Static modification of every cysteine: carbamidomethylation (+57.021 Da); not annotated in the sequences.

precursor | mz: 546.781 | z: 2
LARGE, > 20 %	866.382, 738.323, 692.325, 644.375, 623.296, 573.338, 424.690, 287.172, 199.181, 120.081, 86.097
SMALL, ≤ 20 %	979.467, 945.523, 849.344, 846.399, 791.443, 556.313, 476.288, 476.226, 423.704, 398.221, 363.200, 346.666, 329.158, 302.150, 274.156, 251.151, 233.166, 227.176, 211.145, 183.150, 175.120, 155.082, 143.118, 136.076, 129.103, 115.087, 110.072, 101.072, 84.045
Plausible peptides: {"LLQDFFN[Ammonia-loss]GR": "moderate, 70%"}
Fragment annotation: 86.097 L/I immonium, 120.081 F immonium, 199.181 a2, 866.382 y7, 738.323 y6, 623.296 y5, 424.690 y7-H2O²⁺, 101.072 Q immonium, 476.226 y4, 227.176 b2, 175.120 y1, 329.158 y3, 84.045 Q-NH3 immonium, 979.467 y8

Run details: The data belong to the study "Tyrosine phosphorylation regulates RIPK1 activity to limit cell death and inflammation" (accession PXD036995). Sample organism: Homo sapiens. The study asks how tyrosine phosphorylation of RIPK1 regulates TNF-induced cell death and inflammation. For the proteomics part, Flag-tagged human RIPK1 was overexpressed in HEK293T cells and immunoprecipitated to identify associated proteins, including candidate kinases, by LC-MS/MS of excised gel bands. Sample conditions: strain: HEK293T; material: cells; genotype: overexpression of Flag-tagged human RIPK1; treatment: anti-Flag pull-down of Flag-RIPK1; extract: anti-Flag immunoprecipitate, in-gel tryptic digest. Proteolysis: trypsin. Instrument used: Orbitrap Fusion. Fragmentation used: HCD.